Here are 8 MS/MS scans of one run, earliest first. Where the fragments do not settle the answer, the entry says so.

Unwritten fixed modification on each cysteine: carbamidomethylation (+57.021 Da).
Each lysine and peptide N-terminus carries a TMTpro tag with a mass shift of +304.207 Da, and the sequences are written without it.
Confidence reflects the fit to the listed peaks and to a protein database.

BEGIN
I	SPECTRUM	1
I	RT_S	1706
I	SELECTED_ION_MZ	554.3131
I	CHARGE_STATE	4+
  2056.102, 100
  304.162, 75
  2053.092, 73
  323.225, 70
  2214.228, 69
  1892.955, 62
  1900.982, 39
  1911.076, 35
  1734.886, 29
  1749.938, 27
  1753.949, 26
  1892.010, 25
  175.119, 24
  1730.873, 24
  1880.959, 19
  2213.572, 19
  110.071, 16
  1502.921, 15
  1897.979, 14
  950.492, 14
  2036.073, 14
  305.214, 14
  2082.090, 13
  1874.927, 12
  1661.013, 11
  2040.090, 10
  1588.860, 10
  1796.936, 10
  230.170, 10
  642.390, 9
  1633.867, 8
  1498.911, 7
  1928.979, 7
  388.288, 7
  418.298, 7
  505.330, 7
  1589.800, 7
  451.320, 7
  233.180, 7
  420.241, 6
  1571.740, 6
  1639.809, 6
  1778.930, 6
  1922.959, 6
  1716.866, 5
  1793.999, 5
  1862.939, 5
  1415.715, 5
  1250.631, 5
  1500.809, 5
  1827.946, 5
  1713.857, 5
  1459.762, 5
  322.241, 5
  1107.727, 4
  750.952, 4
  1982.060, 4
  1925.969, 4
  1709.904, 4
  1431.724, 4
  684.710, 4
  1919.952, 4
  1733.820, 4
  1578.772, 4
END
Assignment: LSHIKRM[+15.9949]VGDYDR
Posterior probability: 0.45
Fragment matches: y1 at 175.119, y9 at 1459.762, y11 at 1709.904, y12 at 1796.936, b1 at 418.298, b2 at 505.330, b3 at 642.390, y12-H2O at 1778.930, prec at 2214.228, H immonium at 110.071, tag ion at 305.214

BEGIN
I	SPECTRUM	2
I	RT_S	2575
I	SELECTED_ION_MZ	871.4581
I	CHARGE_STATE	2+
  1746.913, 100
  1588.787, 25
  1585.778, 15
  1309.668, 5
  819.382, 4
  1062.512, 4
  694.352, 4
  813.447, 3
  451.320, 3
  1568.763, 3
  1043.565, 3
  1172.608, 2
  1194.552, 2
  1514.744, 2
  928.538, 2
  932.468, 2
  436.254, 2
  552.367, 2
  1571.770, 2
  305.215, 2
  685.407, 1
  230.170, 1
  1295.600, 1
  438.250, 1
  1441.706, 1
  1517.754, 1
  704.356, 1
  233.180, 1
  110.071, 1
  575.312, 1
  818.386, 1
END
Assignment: MHEDIEMTK
Posterior probability: 0.90
Fragment matches: y1 at 451.320, y2 at 552.367, b1 at 436.254, H immonium at 110.071, tag ion at 305.215

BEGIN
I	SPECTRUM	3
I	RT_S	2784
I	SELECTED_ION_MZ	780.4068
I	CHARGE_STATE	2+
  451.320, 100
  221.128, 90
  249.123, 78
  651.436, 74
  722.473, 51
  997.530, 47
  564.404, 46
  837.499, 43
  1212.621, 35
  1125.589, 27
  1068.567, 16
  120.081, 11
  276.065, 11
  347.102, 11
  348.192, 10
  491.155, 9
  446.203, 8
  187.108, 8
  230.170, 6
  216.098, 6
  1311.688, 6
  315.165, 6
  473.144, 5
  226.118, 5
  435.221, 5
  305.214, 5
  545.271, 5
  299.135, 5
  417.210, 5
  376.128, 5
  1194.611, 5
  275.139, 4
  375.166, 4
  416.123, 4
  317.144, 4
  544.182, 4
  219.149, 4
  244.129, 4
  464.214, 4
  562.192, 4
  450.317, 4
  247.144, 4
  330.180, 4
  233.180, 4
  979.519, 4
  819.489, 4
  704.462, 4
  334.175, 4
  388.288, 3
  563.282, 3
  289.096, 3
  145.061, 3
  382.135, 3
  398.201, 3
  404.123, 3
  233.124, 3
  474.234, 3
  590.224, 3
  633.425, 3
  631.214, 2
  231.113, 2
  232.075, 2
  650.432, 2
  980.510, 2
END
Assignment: no reliable match

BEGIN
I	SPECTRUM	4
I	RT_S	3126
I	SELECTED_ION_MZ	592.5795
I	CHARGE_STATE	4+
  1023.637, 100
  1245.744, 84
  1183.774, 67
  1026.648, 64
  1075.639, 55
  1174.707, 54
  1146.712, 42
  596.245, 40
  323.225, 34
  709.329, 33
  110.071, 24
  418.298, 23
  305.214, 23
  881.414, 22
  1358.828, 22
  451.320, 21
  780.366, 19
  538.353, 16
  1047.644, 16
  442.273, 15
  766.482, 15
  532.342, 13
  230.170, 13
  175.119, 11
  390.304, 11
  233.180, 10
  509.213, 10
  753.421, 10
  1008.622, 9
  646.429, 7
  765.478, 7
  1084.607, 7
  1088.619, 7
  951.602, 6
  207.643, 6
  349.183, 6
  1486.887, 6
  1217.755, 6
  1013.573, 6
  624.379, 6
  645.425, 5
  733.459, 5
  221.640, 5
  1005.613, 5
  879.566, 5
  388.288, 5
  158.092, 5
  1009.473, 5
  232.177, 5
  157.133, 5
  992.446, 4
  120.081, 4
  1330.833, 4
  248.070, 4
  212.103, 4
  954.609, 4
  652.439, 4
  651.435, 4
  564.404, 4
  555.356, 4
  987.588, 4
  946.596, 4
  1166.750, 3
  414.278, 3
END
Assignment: no peptide assigned

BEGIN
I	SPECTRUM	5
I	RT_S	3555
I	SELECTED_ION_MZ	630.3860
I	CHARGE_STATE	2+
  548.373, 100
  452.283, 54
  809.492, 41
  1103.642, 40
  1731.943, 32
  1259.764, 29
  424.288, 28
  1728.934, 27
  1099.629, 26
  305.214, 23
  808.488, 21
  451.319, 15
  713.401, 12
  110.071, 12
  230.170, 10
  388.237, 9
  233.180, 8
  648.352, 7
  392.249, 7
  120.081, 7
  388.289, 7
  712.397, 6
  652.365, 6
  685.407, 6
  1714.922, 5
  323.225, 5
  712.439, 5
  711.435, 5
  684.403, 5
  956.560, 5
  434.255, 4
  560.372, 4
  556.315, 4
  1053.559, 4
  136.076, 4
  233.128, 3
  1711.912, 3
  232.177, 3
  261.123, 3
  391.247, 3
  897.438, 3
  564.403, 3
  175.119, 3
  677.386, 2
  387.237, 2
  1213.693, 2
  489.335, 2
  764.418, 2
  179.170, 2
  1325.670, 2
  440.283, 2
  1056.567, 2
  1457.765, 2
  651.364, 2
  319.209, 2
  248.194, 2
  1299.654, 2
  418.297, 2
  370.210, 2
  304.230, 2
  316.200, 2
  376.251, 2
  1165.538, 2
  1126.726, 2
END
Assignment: unassigned

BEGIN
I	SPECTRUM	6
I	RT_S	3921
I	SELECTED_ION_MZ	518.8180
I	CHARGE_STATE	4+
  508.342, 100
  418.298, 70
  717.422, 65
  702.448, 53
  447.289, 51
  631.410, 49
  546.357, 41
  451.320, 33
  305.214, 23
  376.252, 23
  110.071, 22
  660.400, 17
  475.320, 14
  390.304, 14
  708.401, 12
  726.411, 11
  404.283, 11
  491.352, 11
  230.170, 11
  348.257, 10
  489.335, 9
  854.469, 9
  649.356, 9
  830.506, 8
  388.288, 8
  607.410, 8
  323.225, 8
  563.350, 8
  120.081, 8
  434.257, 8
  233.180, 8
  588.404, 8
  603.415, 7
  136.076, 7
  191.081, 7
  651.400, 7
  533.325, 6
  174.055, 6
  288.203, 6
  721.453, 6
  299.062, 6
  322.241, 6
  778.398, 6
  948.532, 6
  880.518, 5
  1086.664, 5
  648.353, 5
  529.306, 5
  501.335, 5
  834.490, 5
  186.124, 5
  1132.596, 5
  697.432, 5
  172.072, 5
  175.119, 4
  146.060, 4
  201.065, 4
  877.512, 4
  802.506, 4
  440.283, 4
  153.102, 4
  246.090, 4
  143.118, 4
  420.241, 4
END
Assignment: ALVITHFVHVAEK
Posterior probability: 0.50
Fragment matches: y1 at 451.320, y3 at 651.400, b1 at 376.252, b2 at 489.335, b3 at 588.404, b7 at 1086.664, a1 at 348.257, H immonium at 110.071, F immonium at 120.081, tag ion at 305.214

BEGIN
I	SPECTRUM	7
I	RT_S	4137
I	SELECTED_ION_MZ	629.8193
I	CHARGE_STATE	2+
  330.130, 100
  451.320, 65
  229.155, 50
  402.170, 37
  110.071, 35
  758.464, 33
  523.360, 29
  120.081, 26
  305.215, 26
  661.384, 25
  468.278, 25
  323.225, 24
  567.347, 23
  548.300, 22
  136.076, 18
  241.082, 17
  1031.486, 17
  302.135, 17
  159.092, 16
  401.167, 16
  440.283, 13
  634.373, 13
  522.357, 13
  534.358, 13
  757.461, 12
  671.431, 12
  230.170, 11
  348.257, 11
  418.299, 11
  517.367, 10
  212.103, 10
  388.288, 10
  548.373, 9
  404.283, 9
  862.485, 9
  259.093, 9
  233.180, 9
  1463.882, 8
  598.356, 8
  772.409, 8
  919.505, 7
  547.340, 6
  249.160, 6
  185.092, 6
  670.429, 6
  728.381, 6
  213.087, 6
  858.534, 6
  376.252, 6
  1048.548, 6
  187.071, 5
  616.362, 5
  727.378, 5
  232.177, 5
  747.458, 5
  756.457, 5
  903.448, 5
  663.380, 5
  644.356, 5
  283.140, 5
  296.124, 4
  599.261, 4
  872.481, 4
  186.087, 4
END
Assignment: no reliable match

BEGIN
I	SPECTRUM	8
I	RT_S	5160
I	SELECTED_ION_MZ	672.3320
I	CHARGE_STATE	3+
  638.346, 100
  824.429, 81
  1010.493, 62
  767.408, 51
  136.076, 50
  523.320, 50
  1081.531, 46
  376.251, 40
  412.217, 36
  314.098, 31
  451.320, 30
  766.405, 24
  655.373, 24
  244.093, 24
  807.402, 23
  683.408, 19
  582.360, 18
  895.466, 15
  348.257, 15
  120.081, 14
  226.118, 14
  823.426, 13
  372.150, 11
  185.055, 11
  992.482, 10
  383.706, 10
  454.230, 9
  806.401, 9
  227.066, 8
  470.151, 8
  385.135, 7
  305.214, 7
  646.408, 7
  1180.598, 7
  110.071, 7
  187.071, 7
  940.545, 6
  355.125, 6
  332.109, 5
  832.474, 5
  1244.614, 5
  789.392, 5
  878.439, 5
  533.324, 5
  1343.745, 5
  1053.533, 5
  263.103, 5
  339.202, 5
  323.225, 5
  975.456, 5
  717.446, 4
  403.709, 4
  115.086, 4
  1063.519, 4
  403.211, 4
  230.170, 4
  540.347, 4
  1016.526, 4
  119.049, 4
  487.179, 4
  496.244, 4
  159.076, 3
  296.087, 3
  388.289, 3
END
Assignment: none found

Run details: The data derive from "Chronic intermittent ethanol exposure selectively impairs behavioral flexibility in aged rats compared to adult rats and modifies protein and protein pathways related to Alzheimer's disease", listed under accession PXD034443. Material from Rattus norvegicus was analysed. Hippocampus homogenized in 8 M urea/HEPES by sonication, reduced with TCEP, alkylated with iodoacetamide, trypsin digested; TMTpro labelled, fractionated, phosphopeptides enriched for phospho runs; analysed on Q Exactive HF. Cleavage enzyme: trypsin. These spectra were measured on Q Exactive HF.